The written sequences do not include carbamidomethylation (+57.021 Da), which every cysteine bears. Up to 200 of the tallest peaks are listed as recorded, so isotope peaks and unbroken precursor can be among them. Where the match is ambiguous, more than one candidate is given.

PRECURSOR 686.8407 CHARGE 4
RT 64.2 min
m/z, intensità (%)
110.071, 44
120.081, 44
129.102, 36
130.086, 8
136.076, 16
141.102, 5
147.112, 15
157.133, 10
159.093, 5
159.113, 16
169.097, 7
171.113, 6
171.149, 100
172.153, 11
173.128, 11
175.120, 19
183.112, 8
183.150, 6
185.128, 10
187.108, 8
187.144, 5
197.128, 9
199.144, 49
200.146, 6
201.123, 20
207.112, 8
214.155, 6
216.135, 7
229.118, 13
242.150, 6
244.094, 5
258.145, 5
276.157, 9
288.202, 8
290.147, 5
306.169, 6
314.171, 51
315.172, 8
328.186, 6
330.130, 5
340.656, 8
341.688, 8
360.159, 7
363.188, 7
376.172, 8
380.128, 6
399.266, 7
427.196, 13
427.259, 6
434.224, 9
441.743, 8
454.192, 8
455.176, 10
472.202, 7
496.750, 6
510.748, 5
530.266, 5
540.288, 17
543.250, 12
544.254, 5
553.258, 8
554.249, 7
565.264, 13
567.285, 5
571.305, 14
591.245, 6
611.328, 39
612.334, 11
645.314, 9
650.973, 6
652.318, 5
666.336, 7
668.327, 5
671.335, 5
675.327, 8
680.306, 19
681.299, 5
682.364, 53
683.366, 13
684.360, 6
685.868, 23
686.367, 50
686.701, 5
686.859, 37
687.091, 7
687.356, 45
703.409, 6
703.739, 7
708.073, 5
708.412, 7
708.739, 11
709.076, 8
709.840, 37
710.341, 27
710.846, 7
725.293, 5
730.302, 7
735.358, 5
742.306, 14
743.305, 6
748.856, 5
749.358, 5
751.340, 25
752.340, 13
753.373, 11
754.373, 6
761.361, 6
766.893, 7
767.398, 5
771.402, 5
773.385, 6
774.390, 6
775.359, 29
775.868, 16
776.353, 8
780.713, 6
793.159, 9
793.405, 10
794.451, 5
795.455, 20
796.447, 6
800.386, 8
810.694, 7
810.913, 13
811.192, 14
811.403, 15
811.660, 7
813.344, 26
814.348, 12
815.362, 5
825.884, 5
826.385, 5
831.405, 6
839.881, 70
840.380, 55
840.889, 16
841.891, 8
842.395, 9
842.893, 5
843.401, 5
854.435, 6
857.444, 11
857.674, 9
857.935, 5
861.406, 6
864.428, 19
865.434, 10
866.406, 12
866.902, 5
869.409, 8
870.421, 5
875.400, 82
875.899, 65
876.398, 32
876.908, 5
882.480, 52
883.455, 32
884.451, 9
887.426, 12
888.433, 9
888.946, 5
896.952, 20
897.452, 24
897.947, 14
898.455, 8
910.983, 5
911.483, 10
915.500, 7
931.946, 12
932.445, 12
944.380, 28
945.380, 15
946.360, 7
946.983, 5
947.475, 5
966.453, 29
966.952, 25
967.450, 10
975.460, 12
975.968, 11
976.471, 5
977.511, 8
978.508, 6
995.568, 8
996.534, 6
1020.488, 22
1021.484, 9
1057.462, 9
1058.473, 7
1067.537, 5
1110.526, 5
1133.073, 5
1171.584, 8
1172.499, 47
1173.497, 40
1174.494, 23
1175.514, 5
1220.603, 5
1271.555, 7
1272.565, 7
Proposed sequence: YRLSFTDHPTAEMEAISLAALHDR
Confidence in the match: 99%
PTMs: none; Formula: C120H186N34O38S; Calculated mass: 2743.3388 Da; Error: -1.9 ppm; Matched intensity: 38%; Measured neutral mass: 2743.334 Da; Stretches of unproven order: Y1-H8, P9-A11
Labelled peaks: 875.400 = b15++ | 839.881 = b14++ | 875.899 = b15++ isotope | 840.380 = b14++ isotope | 682.364 = y6 | 882.480 = y8 | 314.171 = int EAI | 120.081 = immonium F | 110.071 = immonium H | 611.328 = y5 | 709.840 = b12++ | 876.398 = b15++ 2nd isotope | 775.359 = b13++ | 966.453 = b17-H2O++ | 710.341 = b12++ isotope | 966.952 = b17-H2O++ isotope | 1020.488 = b8 | 795.455 = y7 | 175.120 = y1 | 540.288 = y4 | 136.076 = immonium Y | 840.889 = b14++ 2nd isotope | 683.366 = y6 isotope | 975.460 = b17++ | 932.445 = b16++ isotope | 866.406 = b7-NH3 | 931.946 = b16++ | 612.334 = y5 isotope | 975.968 = b17++ isotope | 967.450 = b17-H2O++ 2nd isotope | 1021.484 = b8 isotope | 645.314 = b11++ | 441.743 = y8++ | 995.568 = y9 | 341.688 = y6++ | 315.172 = int EAI isotope | 710.846 = b12++ 2nd isotope | 854.435 = y16-NH3++ | 306.169 = y5++ | 773.385 = b21+++ | 510.748 = b8++ | 1067.537 = b19++ | 876.908 = b15++ 3rd isotope | 976.471 = b17++ 2nd isotope | 290.147 = y2

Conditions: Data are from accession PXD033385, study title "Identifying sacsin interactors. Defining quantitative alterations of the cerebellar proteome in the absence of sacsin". The study's record names Homo sapiens and Mus musculus. The sample: strain: C57BL/6; material: cerebellum; genotype: Sacs knockout; extract: whole tissue lysate (8 M urea); method: Orbitrap Exploris 480. The digesting enzyme was trypsin. Dissociation method: HCD.